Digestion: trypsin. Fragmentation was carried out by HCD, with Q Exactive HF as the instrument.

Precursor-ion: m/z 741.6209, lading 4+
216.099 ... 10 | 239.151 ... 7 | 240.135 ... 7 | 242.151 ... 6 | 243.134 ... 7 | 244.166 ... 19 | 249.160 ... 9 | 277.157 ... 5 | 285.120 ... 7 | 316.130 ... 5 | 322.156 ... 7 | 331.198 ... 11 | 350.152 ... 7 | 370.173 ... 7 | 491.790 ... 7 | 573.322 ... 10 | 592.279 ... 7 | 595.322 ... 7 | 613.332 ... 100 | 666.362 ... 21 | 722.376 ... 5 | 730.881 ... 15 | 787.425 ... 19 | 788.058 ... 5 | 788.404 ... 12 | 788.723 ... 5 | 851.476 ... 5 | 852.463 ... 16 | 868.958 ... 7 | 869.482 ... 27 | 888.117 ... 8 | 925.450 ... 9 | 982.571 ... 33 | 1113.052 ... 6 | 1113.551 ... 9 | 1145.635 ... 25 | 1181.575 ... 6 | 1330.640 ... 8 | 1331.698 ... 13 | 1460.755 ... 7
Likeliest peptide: SSQSIVHTN(deam)GNTYLEWYLQKPGQSPK (prob. 70%); SSQSIVHTNGN(deam)TYLEWYLQKPGQSPK (prob. 10%); another sequence or form (prob. 20%)
The fragments leave the site open.
Measured neutral mass: 2962.454 Da
Peak assignments (best match):
  216.099 int. SQ
  242.151 int. LQ
  243.134 int. LE
  244.166 y_2
  249.160 int. YL-CO
  277.157 int. YL
  285.120 b_3-H2O
  316.130 int. EW
  322.156 int. WY-CO
  331.198 y_3
  350.152 int. WY
  370.173 int. PGQS
  491.790 y_9 2+
  573.322 y_10 2+
  592.279 int. YLEW
  595.322 y_6-H2O
  613.332 y_6
  666.362 y_11 2+
  722.376 y_12-NH3 2+
  730.881 y_12 2+
  787.425 y_13 2+
  788.058 y_20 3+
  851.476 y_8-H2O
  852.463 y_8-NH3
  868.958 y_14 2+
  869.482 y_8
  982.571 y_9
  1113.052 y_19 2+
  1113.551 y_19 2+ iso1
  1145.635 y_10
  1181.575 y_20 2+
  1460.755 y_12